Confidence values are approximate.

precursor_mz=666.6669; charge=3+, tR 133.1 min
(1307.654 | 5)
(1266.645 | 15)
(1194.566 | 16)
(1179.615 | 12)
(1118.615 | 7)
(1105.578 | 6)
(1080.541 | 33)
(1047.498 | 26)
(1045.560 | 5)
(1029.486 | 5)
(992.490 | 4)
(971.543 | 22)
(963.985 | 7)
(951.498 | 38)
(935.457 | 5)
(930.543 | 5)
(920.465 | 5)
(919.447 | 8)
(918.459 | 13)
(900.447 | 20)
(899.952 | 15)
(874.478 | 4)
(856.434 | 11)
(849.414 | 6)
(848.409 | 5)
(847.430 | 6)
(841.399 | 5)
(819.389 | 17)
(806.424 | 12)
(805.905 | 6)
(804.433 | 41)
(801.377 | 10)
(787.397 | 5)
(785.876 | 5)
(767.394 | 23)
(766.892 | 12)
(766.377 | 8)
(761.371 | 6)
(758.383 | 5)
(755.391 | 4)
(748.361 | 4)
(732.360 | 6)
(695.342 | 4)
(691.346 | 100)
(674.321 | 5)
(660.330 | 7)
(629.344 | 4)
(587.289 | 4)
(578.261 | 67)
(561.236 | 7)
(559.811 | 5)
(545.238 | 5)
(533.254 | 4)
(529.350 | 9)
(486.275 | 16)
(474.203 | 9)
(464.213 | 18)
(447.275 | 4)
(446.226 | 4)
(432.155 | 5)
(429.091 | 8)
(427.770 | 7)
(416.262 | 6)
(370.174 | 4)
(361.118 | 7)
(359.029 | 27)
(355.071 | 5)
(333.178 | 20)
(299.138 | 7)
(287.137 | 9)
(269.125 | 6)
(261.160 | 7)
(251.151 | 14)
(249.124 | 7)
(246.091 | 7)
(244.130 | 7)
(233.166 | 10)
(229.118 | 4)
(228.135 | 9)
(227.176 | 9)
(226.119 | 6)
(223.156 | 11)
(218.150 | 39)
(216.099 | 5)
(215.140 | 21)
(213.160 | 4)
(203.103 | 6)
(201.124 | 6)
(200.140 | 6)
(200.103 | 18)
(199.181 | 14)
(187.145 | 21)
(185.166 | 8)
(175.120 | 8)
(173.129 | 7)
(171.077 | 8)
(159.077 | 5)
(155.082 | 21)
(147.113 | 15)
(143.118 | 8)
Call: AGASTTDKSVEFLLNMDAK (very strong, 99%)
PTMs: none; Backbone bonds with an ion: 16 of 18; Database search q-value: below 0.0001; Precursor neutral mass: 1996.979 Da
Peak assignments: 147.113 -> y1 | 159.077 -> int. AS | 199.181 -> int. LL-CO | 200.103 -> b3 | 200.140 -> y2-H2O | 201.124 -> y2-NH3 | 203.103 -> int. TT | 216.099 -> int. GAS | 218.150 -> y2 | 227.176 -> int. LL | 228.135 -> int. LN | 229.118 -> int. VE | 233.166 -> int. FL-CO | 244.130 -> int. DK | 246.091 -> int. NM | 261.160 -> int. FL | 269.125 -> b4-H2O | 287.137 -> b4 | 333.178 -> y3 | 361.118 -> int. NMD | 370.174 -> b5-H2O | 432.155 -> int. NMDA | 446.226 -> int. TTDK | 464.213 -> y4 | 474.203 -> int. LNMD | 561.236 -> y5-NH3 | 578.261 -> y5 | 674.321 -> y6-NH3 | 691.346 -> y6 | 732.360 -> b8 | 755.391 -> y13 2+ | 787.397 -> y7-NH3 | 801.377 -> b9-H2O | 804.433 -> y7 | 805.905 -> y14 2+ | 819.389 -> b9 | 847.430 -> y15-H2O 2+ | 856.434 -> y15 2+ | 899.952 -> y16 2+ | 900.447 -> b10-H2O | 918.459 -> b10 | 951.498 -> y8 | 963.985 -> y18 2+ | 1029.486 -> b11-H2O | 1047.498 -> b11 | 1080.541 -> y9 | 1179.615 -> y10 | 1194.566 -> b12 | 1266.645 -> y11 | 1307.654 -> b13

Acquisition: The origin of the sample is Staphylococcus aureus. Conditions of this sample: material: cytoplasmic proteins; method: label-free nanoLC-MS/MS. Proteins were subjected to digestion with trypsin.